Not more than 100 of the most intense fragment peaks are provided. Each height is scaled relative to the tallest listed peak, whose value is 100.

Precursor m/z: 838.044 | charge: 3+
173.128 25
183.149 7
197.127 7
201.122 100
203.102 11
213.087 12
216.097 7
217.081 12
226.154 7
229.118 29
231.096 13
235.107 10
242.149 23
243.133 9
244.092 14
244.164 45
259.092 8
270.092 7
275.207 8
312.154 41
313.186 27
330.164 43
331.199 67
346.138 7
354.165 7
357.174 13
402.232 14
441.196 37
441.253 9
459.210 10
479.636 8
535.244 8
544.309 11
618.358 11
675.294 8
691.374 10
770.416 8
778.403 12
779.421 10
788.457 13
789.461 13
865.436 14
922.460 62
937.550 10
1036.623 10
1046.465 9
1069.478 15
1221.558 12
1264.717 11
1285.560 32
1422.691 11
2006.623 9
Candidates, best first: {"DLTEFSELEYSEM(ox)GSSFNVSPK": 0.99}
Molecular formula: C109H162N24O42S | Monoisotopic mass: 2511.0999 Da | Share of listed intensity explained: 70% | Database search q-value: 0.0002 | Residues the ladder does not order: D1-L2, F5-Y10, S11-E12, N18-V19, P21-K22
Fragment ions:
* 244.164 = y2
* 331.199 = y3
* 544.309 = y5
* 691.374 = y6
* 778.403 = y7
* 865.436 = y8
* 922.460 = y9
* 1069.478 = y10
* 535.244 = y10²⁺
* 1285.560 = y12
* 229.118 = b2
* 330.164 = b3
* 459.210 = b4
* 226.154 = y2-H2O
* 313.186 = y3-H2O
* 312.154 = b3-H2O
* 441.196 = b4-H2O
* 675.294 = b6-H2O
* 1046.465 = b9-H2O
* 201.122 = a2
* 203.102 = internal TE-CO
* 213.087 = internal TE-H2O
* 217.081 = internal SE
* 231.096 = internal TE
* 235.107 = internal FS
* 243.133 = internal EL

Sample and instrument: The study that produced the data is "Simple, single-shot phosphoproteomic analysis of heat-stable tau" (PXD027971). Organisms in this study: Macaca mulatta and Rattus norvegicus. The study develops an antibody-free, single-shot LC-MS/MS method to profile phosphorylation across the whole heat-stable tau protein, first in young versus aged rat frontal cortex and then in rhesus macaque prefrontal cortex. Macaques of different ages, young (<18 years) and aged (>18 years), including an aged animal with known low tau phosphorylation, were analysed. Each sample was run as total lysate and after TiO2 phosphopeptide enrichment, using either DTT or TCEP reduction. Conditions of this sample: material: dorsolateral prefrontal cortex; time: 19.5 years of age; age group: aged, low tau phosphorylation; extract: heat-stable fraction, total lysate (unenriched). Peptides were generated by digestion with trypsin. Data were collected on Q Exactive.